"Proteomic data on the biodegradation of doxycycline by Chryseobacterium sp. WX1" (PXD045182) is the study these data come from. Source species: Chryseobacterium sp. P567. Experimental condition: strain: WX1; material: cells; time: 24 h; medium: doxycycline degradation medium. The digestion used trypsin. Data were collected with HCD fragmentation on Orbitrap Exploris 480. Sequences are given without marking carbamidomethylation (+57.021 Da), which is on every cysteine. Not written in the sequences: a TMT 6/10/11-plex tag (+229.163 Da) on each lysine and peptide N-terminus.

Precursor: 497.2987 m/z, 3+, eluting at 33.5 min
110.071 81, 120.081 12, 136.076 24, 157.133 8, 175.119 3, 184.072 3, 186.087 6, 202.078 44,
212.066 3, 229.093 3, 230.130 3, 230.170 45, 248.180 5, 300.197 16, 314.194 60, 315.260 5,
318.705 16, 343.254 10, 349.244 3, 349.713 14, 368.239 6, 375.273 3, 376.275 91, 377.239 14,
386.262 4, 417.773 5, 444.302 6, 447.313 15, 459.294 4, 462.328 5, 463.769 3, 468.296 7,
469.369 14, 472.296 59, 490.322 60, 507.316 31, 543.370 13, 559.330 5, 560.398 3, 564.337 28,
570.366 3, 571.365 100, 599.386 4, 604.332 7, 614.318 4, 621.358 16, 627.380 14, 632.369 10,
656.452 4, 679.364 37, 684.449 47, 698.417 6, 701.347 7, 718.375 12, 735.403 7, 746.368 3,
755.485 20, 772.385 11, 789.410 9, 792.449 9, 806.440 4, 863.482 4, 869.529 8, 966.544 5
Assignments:
376.275 y1 +K
507.316 y2 +M
621.358 y3 +N
735.403 y4 +N
806.440 y5 +A
343.254 b1 +I
472.296 b2 +E
571.365 b3 +V
684.449 b4 +I
755.485 b5 +A
869.529 b6 +N
604.332 y3-NH3
718.375 y4-NH3
789.410 y5-NH3
966.544 b7-NH3
315.260 a1
444.302 a2
543.370 a3
656.452 a4
186.087 internal-AN
229.093 internal-NN
230.170 intact tag
Suggested sequence: IEVIANNMK (confidence 99%)
Modifications: only the fixed ones
Precursor error: +0.2 ppm
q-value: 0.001
Cleavage: one end was not made by the enzyme